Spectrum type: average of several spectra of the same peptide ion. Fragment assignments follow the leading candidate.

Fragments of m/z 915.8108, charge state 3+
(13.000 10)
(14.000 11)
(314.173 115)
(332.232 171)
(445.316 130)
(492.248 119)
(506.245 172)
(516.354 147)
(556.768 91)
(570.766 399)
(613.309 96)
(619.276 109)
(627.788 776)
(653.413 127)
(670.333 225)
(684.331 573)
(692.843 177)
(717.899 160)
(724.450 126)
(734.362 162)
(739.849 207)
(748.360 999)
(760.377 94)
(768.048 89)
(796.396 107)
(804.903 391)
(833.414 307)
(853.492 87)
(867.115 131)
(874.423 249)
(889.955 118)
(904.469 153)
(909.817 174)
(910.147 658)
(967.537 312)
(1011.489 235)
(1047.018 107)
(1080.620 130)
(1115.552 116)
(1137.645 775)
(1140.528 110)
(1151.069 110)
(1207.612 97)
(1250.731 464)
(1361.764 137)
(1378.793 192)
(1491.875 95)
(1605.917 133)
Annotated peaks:
332.232	y3
445.316	y4
516.354	y5
653.413	y6
724.450	y7
853.492	y8
967.537	y9
1080.620	y10
1137.645	y11
1250.731	y12
1378.793	y13
1491.875	y14
1605.917	y15
613.309	b5
760.377	b6
874.423	b7
1011.489	b8
506.245	b8 2+
1140.528	b9
570.766	b9 2+
627.788	b10 2+
684.331	b11 2+
748.360	b12 2+
804.903	b13 2+
833.414	b14 2+
889.955	b15 2+
1047.018	b18 2+
1115.552	b19 2+
1151.069	b20 2+
1207.612	b21 2+
1361.764	y13-NH3
619.276	b10-NH3 2+
739.849	b12-NH3 2+
796.396	b13-NH3 2+
909.817	p-H2O 3+
910.147	p-NH3 3+
First choice: VRNNEFNHENLQLGINEAHALGKK
Probability: 99%
Modifications: none
Chemical formula: C118H189N39O37
Calculated monoisotopic mass: 2744.4107 Da
Cleavages seen: 17 of 23
Protein: tRNA hydroxylation protein P (trhP, P76403)
Residues the ladder does not order: V1-E5, G22-K24

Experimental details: Sample organism: Escherichia coli. Fragmentation by HCD.